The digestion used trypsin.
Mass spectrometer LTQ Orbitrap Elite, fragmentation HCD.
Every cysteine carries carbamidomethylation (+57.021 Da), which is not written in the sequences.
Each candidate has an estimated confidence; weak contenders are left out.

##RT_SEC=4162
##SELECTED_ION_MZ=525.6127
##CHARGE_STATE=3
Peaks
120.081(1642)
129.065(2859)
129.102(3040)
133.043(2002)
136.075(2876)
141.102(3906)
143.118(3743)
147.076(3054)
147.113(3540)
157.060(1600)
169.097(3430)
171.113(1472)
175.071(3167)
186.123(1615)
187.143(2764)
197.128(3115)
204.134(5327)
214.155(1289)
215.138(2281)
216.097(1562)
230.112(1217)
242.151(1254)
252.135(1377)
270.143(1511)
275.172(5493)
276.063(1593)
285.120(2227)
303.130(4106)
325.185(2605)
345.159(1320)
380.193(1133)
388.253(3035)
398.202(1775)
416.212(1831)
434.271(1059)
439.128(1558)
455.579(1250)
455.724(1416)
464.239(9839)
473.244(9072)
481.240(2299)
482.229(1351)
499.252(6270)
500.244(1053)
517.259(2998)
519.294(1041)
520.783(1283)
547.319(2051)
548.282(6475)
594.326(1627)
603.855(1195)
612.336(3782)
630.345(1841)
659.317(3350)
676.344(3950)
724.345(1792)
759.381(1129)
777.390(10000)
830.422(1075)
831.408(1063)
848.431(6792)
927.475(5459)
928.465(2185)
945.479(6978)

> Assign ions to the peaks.
* 147.113 = y1 +K
* 204.134 = y2 +G
* 275.172 = y3 +A
* 388.253 = y4 +L
* 548.282 = y5 +C
* 676.344 = y6 +Q
* 777.390 = y7 +T
* 848.431 = y8 +A
* 945.479 = y9 +P
* 473.244 = y9++
* 175.071 = b2 +SS
* 303.130 = b3 +Q
* 416.212 = b4 +L
* 517.259 = b5 +T
* 630.345 = b6 +L
* 129.102 = y1-H2O
* 186.123 = y2-H2O
* 659.317 = y6-NH3
* 759.381 = y7-H2O
* 380.193 = y7-H2O++
* 830.422 = y8-H2O
* 831.408 = y8-NH3
* 927.475 = y9-H2O
* 464.239 = y9-H2O++
* 520.783 = y10-H2O++
* 157.060 = b2-H2O
* 285.120 = b3-H2O
* 398.202 = b4-H2O
* 499.252 = b5-H2O
* 612.336 = b6-H2O
* 147.076 = a2
* 129.065 = int AG
* 141.102 = int PA-CO
* 169.097 = int PA
* 187.143 = int LT-CO
* 197.128 = int LT-H2O
* 214.155 = int QL-CO
* 215.138 = int LT
* 216.097 = int SQ
* 230.112 = int TQ
* 242.151 = int QL
* 252.135 = int PAT-H2O
* 270.143 = int PAT
* 345.159 = int CLA
* 133.043 = imm(C(cam))

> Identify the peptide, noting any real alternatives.
SSQLTLPATQCLAGK, 0.99

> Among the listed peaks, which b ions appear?
b2, b3, b4, b5 and b6.